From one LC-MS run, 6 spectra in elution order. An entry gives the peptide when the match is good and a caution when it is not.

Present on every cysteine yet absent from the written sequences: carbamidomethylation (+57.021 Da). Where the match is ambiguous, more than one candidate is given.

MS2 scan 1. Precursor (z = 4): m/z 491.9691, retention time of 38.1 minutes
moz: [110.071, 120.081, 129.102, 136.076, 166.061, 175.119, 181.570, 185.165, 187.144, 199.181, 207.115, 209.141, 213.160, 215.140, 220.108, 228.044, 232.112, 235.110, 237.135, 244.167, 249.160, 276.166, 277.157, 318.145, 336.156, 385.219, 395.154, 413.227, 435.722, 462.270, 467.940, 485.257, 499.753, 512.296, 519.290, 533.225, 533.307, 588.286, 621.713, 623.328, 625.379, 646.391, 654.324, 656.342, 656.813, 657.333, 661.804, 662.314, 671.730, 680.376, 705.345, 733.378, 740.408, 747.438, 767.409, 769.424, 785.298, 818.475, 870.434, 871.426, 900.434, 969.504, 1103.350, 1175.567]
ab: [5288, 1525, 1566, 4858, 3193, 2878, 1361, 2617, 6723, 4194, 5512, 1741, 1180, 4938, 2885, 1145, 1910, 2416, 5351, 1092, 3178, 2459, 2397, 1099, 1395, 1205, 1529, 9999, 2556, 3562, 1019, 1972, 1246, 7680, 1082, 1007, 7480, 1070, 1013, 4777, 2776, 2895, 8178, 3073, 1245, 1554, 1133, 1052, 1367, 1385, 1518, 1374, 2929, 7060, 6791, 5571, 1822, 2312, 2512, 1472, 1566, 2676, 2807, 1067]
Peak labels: no ion series assigned
Best hit: unassigned
A peptide near this m/z would explain some peaks: VHCCPHGAFCDLVHTR, charge 4, m/z 492.22; its peaks: y1 175.119, b2 237.135, y2 276.166, y3 413.227, y4 512.296, y5 625.379, y6 740.408, y7 900.434, y10 1175.567

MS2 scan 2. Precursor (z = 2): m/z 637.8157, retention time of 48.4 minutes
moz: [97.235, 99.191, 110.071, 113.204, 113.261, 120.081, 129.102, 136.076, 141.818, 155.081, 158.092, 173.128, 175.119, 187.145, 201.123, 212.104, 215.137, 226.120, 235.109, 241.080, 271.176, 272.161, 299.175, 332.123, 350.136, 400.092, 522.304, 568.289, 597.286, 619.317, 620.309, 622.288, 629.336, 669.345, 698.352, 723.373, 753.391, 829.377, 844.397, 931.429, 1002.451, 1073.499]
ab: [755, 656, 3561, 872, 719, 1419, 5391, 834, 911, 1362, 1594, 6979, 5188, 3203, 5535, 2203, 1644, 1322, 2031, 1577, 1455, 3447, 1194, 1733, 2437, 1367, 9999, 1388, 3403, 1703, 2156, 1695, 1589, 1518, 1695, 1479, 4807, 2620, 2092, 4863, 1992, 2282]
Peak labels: no ion series assigned
Best hit: no reliable match

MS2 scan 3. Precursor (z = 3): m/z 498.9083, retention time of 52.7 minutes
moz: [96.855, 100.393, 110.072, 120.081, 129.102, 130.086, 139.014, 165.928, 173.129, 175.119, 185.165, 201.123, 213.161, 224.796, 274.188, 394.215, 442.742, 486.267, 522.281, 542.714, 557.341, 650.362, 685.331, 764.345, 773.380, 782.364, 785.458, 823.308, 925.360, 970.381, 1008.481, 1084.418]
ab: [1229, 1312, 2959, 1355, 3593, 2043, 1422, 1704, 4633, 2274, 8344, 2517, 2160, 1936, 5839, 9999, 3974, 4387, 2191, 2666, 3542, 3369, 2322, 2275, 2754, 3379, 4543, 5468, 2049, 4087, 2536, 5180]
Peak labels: no ion series assigned
Best hit: not identified

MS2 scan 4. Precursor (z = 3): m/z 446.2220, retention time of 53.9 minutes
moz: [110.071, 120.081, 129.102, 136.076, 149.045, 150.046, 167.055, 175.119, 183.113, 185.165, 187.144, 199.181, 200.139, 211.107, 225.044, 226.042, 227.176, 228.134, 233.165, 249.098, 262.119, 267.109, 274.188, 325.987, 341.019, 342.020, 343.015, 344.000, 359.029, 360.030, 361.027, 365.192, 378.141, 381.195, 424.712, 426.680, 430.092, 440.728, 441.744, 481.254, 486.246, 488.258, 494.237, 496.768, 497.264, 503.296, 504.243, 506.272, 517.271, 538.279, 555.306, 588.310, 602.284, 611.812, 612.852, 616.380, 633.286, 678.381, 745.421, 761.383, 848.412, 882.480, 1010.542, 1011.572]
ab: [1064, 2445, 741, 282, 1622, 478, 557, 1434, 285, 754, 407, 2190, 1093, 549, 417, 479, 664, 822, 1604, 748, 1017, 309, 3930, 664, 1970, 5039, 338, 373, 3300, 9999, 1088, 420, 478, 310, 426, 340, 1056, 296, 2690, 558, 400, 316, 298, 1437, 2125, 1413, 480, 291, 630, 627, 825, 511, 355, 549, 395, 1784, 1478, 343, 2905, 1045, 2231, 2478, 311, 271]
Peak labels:
y7	848.412
y1	175.119
y4	503.296
y6	761.383
y7 2+	424.712
y6 2+	381.195
Best hit: ICKSSEEQLSR (prob. 35%)
Looks chimeric with: LLVQHEINTLR, charge 3, m/z 445.93; its peaks: b2 227.176, y5 616.380, y6 745.421, y7 882.480, y8 1010.542

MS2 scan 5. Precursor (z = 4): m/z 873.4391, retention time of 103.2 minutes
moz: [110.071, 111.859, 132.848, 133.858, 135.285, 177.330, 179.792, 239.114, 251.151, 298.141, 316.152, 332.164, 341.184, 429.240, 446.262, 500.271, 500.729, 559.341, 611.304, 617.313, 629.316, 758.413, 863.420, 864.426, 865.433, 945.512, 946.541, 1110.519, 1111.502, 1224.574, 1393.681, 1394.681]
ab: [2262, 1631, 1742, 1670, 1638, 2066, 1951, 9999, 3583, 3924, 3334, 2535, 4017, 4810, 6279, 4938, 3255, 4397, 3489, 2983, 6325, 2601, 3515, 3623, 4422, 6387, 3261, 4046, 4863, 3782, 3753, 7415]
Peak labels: no ion series assigned
Best hit: no confident match

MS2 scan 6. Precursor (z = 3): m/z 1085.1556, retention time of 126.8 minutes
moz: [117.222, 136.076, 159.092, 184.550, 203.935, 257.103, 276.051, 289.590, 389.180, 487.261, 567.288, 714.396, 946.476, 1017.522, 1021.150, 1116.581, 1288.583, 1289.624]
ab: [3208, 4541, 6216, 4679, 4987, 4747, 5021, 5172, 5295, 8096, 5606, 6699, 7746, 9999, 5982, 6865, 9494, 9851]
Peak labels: no ion series assigned
Best hit: unassigned

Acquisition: This sample is of Homo sapiens origin. The protein sample was treated with trypsin for digestion. These are HCD spectra acquired on Orbitrap Eclipse.